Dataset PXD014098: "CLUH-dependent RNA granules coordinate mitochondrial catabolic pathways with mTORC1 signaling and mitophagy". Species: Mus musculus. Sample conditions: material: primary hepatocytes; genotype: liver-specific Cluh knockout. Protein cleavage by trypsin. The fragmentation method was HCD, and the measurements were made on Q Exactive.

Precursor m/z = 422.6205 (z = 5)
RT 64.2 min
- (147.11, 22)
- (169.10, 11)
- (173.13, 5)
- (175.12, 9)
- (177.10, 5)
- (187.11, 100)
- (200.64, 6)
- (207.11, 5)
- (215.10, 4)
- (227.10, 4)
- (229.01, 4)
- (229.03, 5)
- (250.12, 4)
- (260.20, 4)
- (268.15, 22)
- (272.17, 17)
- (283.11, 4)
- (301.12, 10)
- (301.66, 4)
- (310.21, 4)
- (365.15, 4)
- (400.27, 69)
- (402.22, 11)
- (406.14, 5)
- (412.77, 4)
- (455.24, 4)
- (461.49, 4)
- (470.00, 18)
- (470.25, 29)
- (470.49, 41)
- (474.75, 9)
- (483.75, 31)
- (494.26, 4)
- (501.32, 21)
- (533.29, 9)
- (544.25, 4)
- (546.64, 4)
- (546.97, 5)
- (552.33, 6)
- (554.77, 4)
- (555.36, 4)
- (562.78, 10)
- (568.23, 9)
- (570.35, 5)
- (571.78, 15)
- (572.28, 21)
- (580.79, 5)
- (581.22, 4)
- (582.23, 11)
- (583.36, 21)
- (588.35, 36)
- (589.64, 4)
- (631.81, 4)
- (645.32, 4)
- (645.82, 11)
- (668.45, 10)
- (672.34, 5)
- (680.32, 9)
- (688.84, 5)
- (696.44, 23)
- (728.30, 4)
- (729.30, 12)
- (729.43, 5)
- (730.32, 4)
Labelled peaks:
147.11,y1
400.27,y3
200.64,y3(2+)
501.32,y4
588.35,y5
455.24,y8(2+)
546.64,y14(3+)
589.64,y15(3+)
215.10,b2
187.11,a2
546.97,y14(3+) 13C
Likeliest peptide: DVQEFRKPEASSFSTPRK
Certainty: 90%
Bonds covered: 8 of 17 | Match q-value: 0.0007 | Protein: Ribosomal L1 domain-containing protein 1 (Rsl1d1, Q8BVY0) | Position in protein: 415-432 | Organism: Mus musculus | Observed mass: 2108.066 Da | Residues the ladder does not order: D1-V2, F5-A10, S11-F13, P16-R17